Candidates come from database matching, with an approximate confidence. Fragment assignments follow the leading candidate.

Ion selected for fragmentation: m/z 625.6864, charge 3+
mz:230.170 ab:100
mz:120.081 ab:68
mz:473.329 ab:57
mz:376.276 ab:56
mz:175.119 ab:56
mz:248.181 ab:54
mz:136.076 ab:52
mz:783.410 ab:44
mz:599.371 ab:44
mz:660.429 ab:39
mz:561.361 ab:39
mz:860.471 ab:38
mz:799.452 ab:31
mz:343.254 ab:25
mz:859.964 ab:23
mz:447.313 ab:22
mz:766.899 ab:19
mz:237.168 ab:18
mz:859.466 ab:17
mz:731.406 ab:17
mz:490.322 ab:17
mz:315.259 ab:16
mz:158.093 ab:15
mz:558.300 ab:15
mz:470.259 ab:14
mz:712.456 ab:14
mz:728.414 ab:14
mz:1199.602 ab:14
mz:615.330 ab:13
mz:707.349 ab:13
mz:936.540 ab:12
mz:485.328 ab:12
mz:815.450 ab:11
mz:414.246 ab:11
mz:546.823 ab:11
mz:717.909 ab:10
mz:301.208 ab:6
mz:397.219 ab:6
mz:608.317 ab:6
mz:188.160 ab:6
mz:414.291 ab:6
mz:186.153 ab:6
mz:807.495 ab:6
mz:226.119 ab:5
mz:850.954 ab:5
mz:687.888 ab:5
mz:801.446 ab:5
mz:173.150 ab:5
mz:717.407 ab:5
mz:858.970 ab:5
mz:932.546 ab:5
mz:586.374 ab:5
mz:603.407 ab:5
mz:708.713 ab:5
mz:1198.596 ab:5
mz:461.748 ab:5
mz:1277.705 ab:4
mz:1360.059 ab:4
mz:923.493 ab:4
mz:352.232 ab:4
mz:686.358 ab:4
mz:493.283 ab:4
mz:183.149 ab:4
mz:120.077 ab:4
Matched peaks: y(1) +R (175.119), y(4) +PAA (414.246), y(6) +GS (558.300), y(7) +Q (686.358), y(8) +P (783.410), y(9)++ +R (470.259), y(11)++ +FE (608.317), y(14)++ +FAV (766.899), b(1) +[TMT6plex]-L (343.254), b(2) +F (490.322), b(3) +A (561.361), b(4) +V (660.429), b(5) +F (807.495), b(6) +E (936.540), b(7)++ +R (546.823), b(10)++ +PQG (687.888), b(11)++ +S (731.406), b(13)++ +PA (815.450), y(1)-NH3 (158.093), y(4)-NH3 (397.219), y(9)-NH3++ (461.748), y(11)-NH3 (1198.596), a(1) (315.259), int. PQ (226.119), imm F (120.081), cleaved tag (230.170)
ID: [TMT6plex]-LFAVFERPQGSPAAR
Conf.: 0.99
PTMs: a TMT 6/10/11-plex tag on the N-terminus | Monoisotopic mass: 1874.0366 Da | Precursor mass error: +0.4 ppm | Share of listed intensity explained: 49% | Backbone bonds with an ion: 13 of 14 | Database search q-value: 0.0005 | Protein: Plexin-D1 (PLXND1, Q9Y4D7) | Position in protein: 368-382 | Organism: Homo sapiens | Neutral mass: 1874.037 Da | Residues whose order the peaks leave open: P12-A13

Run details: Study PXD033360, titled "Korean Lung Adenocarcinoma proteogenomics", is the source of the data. In terms of species, the sample is from Homo sapiens. Conditions of this sample: material: lung tissue; clinical group: never-smoker lung adenocarcinoma without EGFR or ALK alteration; extract: tryptic peptides, high-pH reversed-phase fraction, global proteome; fraction: 2. The protease used was trypsin. Instrument used: Q Exactive. Fragmentation used: HCD.